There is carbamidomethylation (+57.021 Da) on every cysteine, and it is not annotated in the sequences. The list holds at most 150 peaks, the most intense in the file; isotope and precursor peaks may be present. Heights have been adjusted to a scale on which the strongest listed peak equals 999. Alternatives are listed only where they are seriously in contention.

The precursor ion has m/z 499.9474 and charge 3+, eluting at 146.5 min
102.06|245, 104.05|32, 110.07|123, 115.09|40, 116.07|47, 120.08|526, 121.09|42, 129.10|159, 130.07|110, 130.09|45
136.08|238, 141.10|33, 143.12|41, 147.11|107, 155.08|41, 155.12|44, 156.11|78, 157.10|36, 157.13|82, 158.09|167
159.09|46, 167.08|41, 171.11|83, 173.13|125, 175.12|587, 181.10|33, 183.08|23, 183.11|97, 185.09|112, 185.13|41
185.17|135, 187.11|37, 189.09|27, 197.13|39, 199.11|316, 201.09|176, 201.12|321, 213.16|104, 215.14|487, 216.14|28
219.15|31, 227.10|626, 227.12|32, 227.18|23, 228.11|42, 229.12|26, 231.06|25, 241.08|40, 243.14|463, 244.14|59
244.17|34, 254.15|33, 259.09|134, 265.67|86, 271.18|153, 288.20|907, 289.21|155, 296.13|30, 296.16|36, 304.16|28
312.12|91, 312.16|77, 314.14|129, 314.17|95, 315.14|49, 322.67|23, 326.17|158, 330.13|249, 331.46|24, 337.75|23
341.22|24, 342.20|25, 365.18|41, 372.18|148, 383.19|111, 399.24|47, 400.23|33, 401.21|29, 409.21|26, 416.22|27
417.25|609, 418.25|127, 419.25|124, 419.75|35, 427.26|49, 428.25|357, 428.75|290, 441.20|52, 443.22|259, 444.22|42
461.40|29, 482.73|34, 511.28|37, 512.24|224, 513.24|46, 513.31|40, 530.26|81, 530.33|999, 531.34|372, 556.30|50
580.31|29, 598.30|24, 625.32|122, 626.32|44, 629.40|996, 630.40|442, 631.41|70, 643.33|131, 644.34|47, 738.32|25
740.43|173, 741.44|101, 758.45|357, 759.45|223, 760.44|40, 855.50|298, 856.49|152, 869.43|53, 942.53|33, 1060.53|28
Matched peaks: [(102.06, "Imm-E"), (157.10, "internal-SP-28"), (157.13, "internal-AL-28"), (158.09, "y1-17"), (167.08, "internal-SP-18"), (173.13, "internal-LS-28"), (175.12, "y1"), (183.08, "internal-EA-18"), (183.11, "internal-LS-18"), (185.09, "internal-SP"), (185.13, "internal-AL"), (185.17, "internal-VL-28"), (199.11, "internal-PE-28"), (201.09, "internal-EA"), (201.12, "internal-LS"), (213.16, "internal-VL"), (215.14, "a2"), (216.14, "a2 isotope"), (227.10, "internal-PE"), (228.11, "internal-PE isotope"), (229.12, "internal-EV"), (241.08, "internal-EE-18"), (243.14, "b2"), (244.14, "b2 isotope"), (259.09, "internal-EE"), (265.67, "y4^2"), (271.18, "y2-17"), (288.20, "y2"), (289.21, "y2 isotope"), (296.13, "internal-SPE-18"), (296.16, "internal-EAL-18"), (312.12, "internal-EEA-18"), (314.14, "internal-SPE"), (314.17, "internal-EAL"), (315.14, "internal-SPE isotope"), (326.17, "internal-PEV"), (330.13, "internal-EEA"), (342.20, "internal-EVL"), (372.18, "b3"), (399.24, "y3-18"), (401.21, "internal-EALS"), (417.25, "y3"), (418.25, "y3 isotope"), (428.25, "y7^2"), (428.75, "y7^2 isotope"), (443.22, "b4"), (444.22, "b4 isotope"), (513.31, "y4-17"), (530.33, "y4"), (531.34, "y4 isotope"), (556.30, "b5"), (625.32, "b6-18"), (626.32, "b6-18 isotope"), (629.40, "y5"), (630.40, "y5 isotope"), (643.33, "b6"), (644.34, "b6 isotope"), (740.43, "y6-18"), (741.44, "y6-18 isotope"), (758.45, "y6"), (759.45, "y6 isotope"), (855.50, "y7"), (869.43, "b8"), (942.53, "y8")]
Proposed peptides: {"LEEALSPEVLELR": "99%"}
Chemical formula: C66H112N16O23 | Calculated mass: 1496.8086 Da | Mass error: +7.8 ppm | Bonds covered: 11 of 12 | Protein's organism: Homo sapiens | Precursor neutral mass: 1496.820 Da

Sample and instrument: Organism: Homo sapiens. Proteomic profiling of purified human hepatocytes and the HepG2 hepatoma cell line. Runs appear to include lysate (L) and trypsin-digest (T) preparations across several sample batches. Experimental condition: method: Q Exactive, LC-MS/MS. Digestion was done with trypsin. MS/MS fragmentation: HCD.